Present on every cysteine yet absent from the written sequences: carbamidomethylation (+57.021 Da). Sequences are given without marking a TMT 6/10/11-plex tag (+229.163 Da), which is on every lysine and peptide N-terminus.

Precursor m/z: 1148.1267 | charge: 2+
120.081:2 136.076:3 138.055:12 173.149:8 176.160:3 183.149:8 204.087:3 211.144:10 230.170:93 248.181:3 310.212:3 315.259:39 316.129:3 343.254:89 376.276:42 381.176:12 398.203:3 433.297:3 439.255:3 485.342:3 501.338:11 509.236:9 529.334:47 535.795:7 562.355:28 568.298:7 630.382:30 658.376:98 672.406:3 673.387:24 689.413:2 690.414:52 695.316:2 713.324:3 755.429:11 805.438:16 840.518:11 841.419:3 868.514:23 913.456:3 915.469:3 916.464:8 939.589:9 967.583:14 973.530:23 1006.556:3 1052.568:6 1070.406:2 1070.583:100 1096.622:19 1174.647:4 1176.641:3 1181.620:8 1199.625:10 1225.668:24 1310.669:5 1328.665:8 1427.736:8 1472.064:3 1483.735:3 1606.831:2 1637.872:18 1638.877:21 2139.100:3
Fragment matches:
- y1, 376.276
- y2, 562.355
- y3, 690.414
- y4, 805.438
- y6, 973.530
- y7, 1070.583
- y7++, 535.795
- y8, 1199.625
- y9, 1328.665
- y10, 1427.736
- y12, 1637.872
- b1, 343.254
- b2, 529.334
- b3, 658.376
- b4, 755.429
- b5, 868.514
- b6, 967.583
- b7, 1096.622
- b8, 1225.668
- y3-H2O, 672.406
- y3-NH3, 673.387
- y7-H2O, 1052.568
- y8-H2O, 1181.620
- y9-H2O, 1310.669
- a1, 315.259
- a2, 501.338
- a3, 630.382
- a5, 840.518
- a6, 939.589
- int PL-CO, 183.149
- int PL, 211.144
- int PLV, 310.212
- int WE, 316.129
- int PPAD, 381.176
- int EPLV, 439.255
- int PPADQ, 509.236
- int PLVEE, 568.298
- int PPADQW, 695.316
- cleaved tag, 230.170
- y12 iso1, 1638.877
Suggested sequence: LWEPLVEEPPADQWK
Confidence: 99%
Mass error: +1.6 ppm; Cleavages seen: 13 of 14; Species: Homo sapiens; Observed mass: 2294.239 Da; Order not shown by the fragments: P10-A11

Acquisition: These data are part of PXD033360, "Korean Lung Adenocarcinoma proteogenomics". Taxon: Homo sapiens. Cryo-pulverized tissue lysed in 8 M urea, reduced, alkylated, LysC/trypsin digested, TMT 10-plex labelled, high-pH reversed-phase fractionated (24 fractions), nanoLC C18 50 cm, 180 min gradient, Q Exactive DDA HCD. Cleaved with trypsin. The fragmentation method was HCD, and the measurements were made on Q Exactive.